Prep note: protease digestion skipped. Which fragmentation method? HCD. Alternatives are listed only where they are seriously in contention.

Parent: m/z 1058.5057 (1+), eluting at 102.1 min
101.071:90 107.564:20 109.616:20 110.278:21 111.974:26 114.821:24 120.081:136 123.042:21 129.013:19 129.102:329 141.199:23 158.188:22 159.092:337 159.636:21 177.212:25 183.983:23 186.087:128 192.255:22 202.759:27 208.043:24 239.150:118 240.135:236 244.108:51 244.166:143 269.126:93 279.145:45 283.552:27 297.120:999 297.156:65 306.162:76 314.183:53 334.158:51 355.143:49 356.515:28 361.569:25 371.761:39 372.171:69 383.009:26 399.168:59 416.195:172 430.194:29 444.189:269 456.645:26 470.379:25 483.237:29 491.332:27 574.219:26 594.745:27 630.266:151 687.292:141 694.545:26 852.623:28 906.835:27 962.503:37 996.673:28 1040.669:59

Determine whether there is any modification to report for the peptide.
Yes, cyclisation to pyroglutamate on the N-terminus.

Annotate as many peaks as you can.
297.120 (b3), 159.092 (imm(W)), 444.189 (b4), 416.195 (a4), 630.266 (b5), 244.166 (y2), 687.292 (b6), 120.081 (imm(F)), 186.087 (int. GQ), 269.126 (a3), 101.071 (imm(Q)), 306.162 (int. FW-CO), 314.183 (int. GQK), 334.158 (int. FW), 244.108 (int. WG)

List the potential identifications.
[Gln->pyro-Glu]-QGQFWGQKP, 0.98

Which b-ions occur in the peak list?
b3, b4, b5 and b6.

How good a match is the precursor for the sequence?
The error is +0.3 ppm relative to the theoretical m/z of 1058.5054.

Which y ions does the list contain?
y2.

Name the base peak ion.
Identity of m/z 297.120: b3 - the first 3 residues (QGQ), charge 1+.